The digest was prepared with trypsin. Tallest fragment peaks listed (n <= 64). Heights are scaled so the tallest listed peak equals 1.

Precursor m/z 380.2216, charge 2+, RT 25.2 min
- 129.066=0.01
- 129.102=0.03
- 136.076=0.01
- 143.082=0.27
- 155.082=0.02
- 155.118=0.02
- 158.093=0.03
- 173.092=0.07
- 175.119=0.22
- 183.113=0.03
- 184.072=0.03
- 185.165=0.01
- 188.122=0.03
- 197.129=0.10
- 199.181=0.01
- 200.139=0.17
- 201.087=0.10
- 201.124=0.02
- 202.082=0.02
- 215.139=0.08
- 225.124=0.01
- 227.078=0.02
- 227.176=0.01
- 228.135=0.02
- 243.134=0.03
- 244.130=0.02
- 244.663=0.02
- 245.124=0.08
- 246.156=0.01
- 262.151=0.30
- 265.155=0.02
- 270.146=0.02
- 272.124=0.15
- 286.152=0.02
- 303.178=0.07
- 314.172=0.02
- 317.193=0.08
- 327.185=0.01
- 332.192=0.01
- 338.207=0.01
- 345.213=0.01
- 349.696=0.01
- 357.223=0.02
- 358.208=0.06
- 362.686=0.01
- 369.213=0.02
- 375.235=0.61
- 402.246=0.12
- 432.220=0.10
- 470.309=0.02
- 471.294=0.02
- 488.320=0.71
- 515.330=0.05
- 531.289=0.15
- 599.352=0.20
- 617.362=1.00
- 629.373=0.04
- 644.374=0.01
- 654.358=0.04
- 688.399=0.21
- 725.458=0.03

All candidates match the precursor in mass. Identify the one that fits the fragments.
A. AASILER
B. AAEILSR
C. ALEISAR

Option B, AAEILSR. Matched b and y ion counts: 4 for A, 9 for B and 4 for C.

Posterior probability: 99%
Peak labels:
617.36 → y5
488.32 → y4
375.24 → y3
262.15 → y2
143.08 → b2
175.12 → y1
688.40 → y6
599.35 → y5-H2O
272.12 → b3
201.09 → int AE
245.12 → y2-NH3
215.14 → int EI-CO
173.09 → int AE-CO
358.21 → y3-NH3
243.13 → int EI
183.11 → int LS-H2O
158.09 → y1-NH3
357.22 → y3-H2O
244.66 → y4^2+
470.31 → y4-H2O
314.17 → int AEI
471.29 → y4-NH3
244.13 → a3
201.12 → int LS
199.18 → int IL-CO
227.18 → int IL
225.12 → int EI-H2O